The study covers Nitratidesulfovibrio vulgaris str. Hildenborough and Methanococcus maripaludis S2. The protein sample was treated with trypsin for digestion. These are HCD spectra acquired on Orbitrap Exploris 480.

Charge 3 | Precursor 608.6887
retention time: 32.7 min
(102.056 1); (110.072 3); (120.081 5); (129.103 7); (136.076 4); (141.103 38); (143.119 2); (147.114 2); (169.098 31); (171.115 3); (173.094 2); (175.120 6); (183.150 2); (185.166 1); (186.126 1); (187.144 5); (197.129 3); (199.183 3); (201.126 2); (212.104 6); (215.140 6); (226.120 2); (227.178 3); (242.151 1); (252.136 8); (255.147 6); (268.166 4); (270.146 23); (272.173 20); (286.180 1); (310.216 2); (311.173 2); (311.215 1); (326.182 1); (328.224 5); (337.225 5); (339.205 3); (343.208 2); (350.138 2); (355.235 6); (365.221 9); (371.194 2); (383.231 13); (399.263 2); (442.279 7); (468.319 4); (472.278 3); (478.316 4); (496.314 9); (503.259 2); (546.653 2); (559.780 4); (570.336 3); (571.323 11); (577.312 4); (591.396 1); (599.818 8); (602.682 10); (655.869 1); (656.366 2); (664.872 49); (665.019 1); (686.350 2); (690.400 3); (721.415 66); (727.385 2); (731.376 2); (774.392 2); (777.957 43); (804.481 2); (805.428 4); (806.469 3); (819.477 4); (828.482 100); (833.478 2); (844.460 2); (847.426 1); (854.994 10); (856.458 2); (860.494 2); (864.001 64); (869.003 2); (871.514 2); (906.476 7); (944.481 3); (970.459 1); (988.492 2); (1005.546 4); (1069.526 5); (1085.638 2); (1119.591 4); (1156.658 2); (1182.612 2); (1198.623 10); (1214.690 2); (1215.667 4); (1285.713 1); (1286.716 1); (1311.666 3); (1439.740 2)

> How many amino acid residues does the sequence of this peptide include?
Its length is 16 residues.

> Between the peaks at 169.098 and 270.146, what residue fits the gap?
The residue matching the gap of 101.048 is threonine (T), residue mass 101.048.

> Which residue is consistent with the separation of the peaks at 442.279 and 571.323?
Measured gap 129.044 versus residue mass 129.043: a match to glutamate (E).

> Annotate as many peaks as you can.
m/z 175.120: y1
m/z 272.173: y2
m/z 343.208: y3
m/z 442.279: y4
m/z 571.323: y5
m/z 686.350: y6
m/z 503.259: y8^2+
m/z 664.872: y11^2+
m/z 721.415: y12^2+
m/z 777.957: y13^2+
m/z 828.482: y14^2+
m/z 864.001: y15^2+
m/z 169.098: b2
m/z 270.146: b3
m/z 383.231: b4
m/z 496.314: b5
m/z 255.147: y2-17
m/z 326.182: y3-17
m/z 988.492: y8-17
m/z 1198.623: y10-17
m/z 599.818: y10-17^2+
m/z 655.869: y11-18^2+
m/z 819.477: y14-18^2+
m/z 854.994: y15-18^2+
m/z 252.136: b3-18
m/z 365.221: b4-18
m/z 141.103: a2
m/z 242.151: a3
m/z 355.235: a4
m/z 468.319: a5
m/z 602.682: parent-18^3+
m/z 143.119: internal VA-28
m/z 171.115: internal VA
m/z 173.094: internal AT
m/z 187.144: internal TL-28
m/z 197.129: internal TL-18
m/z 199.183: internal LL-28
m/z 215.140: internal TL
m/z 227.178: internal LL
m/z 268.166: internal VAP
m/z 286.180: internal ATL
m/z 310.216: internal TLL-18
m/z 328.224: internal TLL
m/z 399.263: internal ATLL
m/z 102.056: imm. E
m/z 136.076: imm. Y

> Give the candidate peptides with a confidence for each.
PATLLIPLYRDEVAPR
How sure: 0.99
Could also be: none

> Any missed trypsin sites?
Missed sites: 1, after R10.

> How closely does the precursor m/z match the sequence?
The computed m/z is 608.6841; the error is therefore +7.5 ppm.

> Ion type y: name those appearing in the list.
y1, y2, y3, y4, y5, y6, y8, y11, y12, y13, y14 and y15.